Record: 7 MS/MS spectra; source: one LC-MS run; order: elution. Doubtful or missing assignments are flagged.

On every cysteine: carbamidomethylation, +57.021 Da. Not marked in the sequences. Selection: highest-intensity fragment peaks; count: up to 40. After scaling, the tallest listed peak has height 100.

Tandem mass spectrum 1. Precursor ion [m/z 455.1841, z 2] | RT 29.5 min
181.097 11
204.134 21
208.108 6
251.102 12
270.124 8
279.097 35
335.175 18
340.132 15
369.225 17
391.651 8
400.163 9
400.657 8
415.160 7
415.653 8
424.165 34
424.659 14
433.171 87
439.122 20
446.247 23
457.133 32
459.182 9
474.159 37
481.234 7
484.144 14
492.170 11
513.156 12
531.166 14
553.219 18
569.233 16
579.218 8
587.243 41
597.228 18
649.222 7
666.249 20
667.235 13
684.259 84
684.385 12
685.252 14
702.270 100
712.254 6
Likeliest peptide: no reliable match

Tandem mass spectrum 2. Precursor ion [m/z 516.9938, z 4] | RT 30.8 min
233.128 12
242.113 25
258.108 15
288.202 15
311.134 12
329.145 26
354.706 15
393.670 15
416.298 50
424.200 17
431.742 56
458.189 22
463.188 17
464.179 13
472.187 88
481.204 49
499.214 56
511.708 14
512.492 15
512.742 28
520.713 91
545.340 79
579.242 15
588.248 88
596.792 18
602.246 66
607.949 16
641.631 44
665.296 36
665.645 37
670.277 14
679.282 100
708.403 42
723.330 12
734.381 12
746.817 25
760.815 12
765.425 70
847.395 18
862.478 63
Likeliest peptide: no reliable match

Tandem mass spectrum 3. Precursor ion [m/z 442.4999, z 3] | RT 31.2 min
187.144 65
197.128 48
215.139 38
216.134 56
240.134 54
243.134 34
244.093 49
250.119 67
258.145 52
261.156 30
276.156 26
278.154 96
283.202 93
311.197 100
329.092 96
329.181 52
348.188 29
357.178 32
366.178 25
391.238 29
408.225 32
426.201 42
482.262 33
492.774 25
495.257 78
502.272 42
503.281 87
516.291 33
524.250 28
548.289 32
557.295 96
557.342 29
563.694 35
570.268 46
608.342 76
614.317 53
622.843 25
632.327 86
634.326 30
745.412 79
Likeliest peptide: no confident match

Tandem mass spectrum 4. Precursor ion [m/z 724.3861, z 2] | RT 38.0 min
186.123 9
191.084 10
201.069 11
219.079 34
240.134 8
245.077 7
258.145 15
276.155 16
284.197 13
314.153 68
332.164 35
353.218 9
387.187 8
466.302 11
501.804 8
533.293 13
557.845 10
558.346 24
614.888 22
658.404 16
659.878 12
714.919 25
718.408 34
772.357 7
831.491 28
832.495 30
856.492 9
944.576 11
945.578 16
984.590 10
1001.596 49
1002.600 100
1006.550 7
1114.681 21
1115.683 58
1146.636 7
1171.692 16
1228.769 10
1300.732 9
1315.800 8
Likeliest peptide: SDVSTQQITELVK
Confidence in the match: weak
Annotation: y10+ (1146.636)

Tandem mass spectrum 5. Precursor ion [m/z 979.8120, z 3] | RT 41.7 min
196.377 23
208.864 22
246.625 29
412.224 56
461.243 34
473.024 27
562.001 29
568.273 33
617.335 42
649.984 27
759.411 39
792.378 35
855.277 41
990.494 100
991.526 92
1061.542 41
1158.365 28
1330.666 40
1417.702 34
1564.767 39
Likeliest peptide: GATPSATPSQTNLFFSPTAAGSSAAGVTANR
Confidence in the match: strong
Molecular formula: C125H197N37O45
Protein: CSI2 protein (CTHT_0062210, G0SE29)
Order not fixed by the main ion series: G1-F14, P17-A19, G21-S23, G26-V27, T28-R31
Annotation: y4+ (461.243), y6+ (617.335), y8+ (759.411), y11+ (990.494), y12+ (1061.542), y15+ (1330.666), y16+ (1417.702), y17+ (1564.767), b7-H2O+ (568.273)

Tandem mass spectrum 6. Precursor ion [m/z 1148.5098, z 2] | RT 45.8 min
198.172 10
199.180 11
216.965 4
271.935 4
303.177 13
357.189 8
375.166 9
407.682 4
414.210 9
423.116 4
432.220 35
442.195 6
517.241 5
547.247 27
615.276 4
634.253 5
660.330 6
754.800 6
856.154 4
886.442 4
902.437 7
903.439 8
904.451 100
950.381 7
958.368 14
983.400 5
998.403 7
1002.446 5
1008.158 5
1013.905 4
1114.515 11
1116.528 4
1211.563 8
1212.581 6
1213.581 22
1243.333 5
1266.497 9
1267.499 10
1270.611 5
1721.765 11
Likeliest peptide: unassigned

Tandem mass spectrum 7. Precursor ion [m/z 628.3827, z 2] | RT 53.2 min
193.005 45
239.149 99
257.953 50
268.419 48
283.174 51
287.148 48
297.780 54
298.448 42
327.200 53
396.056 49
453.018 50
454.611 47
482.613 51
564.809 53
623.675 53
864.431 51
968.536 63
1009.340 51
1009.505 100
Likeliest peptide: unidentified

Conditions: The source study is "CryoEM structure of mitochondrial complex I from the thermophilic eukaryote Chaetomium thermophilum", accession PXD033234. The sample was obtained from Thermochaetoides thermophila. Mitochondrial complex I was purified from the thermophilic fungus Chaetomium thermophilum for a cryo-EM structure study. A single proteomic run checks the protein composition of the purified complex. The sample was digested using trypsin. For these measurements the instrument was Orbitrap Fusion Lumos and fragmentation was done by HCD.